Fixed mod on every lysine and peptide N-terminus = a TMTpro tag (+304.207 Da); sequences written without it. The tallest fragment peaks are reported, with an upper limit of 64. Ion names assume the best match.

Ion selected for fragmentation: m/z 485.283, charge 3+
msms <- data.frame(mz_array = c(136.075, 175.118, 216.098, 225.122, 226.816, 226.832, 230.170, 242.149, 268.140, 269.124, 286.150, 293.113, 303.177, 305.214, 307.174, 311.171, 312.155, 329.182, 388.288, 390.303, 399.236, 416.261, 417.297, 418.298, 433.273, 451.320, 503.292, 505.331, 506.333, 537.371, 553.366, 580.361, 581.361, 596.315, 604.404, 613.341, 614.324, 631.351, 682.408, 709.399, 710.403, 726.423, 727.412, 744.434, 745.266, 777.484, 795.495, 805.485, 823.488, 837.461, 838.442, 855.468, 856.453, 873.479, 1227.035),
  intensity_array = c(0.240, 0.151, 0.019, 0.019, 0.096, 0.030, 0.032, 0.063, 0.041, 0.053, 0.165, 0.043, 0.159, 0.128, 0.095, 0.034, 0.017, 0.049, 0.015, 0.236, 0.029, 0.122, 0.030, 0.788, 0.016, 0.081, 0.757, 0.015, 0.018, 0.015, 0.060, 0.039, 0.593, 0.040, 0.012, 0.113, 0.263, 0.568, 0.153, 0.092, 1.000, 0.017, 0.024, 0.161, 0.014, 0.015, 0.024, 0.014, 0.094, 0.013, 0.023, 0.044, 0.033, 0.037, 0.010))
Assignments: y(1) = 175.118, y(2) = 303.177, y(3) = 416.261, y(4) = 503.292, y(5) = 631.351, y(6) = 744.434, y(7) = 873.479, b(1) = 418.298, b(2) = 581.361, b(3) = 710.403, b(4) = 823.488, y(2)-17 = 286.150, y(3)-17 = 399.236, y(5)-18 = 613.341, y(5)-17 = 614.324, y(5)-18(2+) = 307.174, y(6)-18 = 726.423, y(6)-17 = 727.412, y(7)-18 = 855.468, y(7)-17 = 856.453, a(1) = 390.303, a(2) = 553.366, a(3) = 682.408, a(4) = 795.495, int(QS) = 216.098, int(LQ) = 242.149, int(YE) = 293.113, int(LQS-18) = 311.171, int(LQS) = 329.182, immonium Y = 136.075, whole tag = 305.214
Best candidate: IYELQSIQR (confidence 99%)
PTMs: only the fixed ones; Molecular formula: C59[13C]7H109N15[15N]2O19; Calculated mass: 1452.8261 Da; Matched intensity: 89%; Cleavages seen: 8 of 8

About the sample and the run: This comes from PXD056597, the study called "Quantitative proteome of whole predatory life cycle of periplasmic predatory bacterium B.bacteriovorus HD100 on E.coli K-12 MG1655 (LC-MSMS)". organism=Bdellovibrio bacteriovorus HD100. Conditions of this sample: strain: HD100 and K-12 MG1655; material: cell pellet; genotype: wild type; medium: Ca/HEPES buffer. Cleavage enzyme: trypsin. Mass spectrometer used: Orbitrap Fusion Lumos.